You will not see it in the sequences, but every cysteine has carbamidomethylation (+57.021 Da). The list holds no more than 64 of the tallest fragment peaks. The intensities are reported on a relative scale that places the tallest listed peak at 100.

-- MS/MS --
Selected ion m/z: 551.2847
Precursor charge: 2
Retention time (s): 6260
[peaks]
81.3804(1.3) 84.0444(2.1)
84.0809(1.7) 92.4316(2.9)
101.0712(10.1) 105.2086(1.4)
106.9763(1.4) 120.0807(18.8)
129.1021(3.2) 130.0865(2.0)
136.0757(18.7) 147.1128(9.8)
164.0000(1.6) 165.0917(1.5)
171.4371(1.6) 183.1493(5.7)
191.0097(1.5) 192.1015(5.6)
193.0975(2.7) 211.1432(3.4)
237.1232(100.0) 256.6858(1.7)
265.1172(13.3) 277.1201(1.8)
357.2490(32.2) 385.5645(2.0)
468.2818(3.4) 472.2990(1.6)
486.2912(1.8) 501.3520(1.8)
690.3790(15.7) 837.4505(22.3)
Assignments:
147.1128	y1 +K
357.2490	y3 +PL
486.2912	y4 +E
690.3790	y6 +GF
837.4505	y7 +F
265.1172	b2 +TY
129.1021	y1-H2O
130.0865	y1-NH3
468.2818	y4-H2O
237.1232	a2
183.1493	internal-PL-CO
211.1432	internal-PL
277.1201	internal-FE
84.0444	Imm-E-H2O
84.0809	Imm-K-NH3
120.0807	Imm-F
136.0757	Imm-Y
Proposed peptide: TYFGFEPLK
Confidence: 0.99
Competing matches: none close
Mods: none | Theoretical neutral mass: 1100.5542 Da | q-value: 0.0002 | Protein match: Large ribosomal subunit protein uL23 (rplW, P66119) | Position in protein: 44-52 | Residues the ladder does not order: T1-Y2, G4-F5, P7-L8

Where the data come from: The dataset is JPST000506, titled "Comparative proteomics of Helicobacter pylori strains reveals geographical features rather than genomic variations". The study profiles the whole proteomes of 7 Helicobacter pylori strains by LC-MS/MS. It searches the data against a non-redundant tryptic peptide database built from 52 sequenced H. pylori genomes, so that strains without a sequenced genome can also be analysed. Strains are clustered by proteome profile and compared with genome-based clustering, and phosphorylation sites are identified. Conditions of this sample: organism: Helicobacter pylori. The protease used was trypsin.